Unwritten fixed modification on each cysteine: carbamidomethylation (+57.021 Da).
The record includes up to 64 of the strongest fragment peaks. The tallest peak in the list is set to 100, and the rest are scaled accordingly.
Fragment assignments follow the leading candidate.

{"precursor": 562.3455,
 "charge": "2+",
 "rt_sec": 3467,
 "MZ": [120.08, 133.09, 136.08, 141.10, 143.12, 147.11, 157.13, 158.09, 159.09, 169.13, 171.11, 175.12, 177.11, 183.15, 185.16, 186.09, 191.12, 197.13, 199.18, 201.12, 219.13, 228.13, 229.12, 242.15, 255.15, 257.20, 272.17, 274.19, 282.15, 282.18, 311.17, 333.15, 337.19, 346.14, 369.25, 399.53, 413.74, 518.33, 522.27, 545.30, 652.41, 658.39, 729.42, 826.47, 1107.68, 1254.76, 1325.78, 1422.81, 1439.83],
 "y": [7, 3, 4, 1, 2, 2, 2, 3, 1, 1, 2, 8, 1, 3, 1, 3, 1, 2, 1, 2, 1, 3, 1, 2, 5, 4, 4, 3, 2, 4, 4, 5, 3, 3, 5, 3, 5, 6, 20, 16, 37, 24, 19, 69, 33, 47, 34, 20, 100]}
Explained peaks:
mz,ion
157.13,a2
158.09,y1-NH3
175.12,y1
274.19,y2
282.18,internal ALP
413.74,y8^2+
545.30,y5
658.39,y6
729.42,y7
826.47,y8
Call: LALPALAAEVR
ID confidence: 0.99
Modifications: none | Molecular formula: C51H90N14O14 | Theoretical neutral mass: 1122.6761 Da | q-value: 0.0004 | Organism: Chlamydomonas reinhardtii | Measured neutral mass: 1122.676 Da

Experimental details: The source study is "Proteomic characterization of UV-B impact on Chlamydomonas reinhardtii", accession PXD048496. Derived from Chlamydomonas reinhardtii. The sample: material: cells, membrane-enriched pellet; treatment: control (UV-B blocked); time: 16 h; medium: High Salt Medium. Digest: trypsin. Tandem mass spectra were obtained on Q Exactive HF.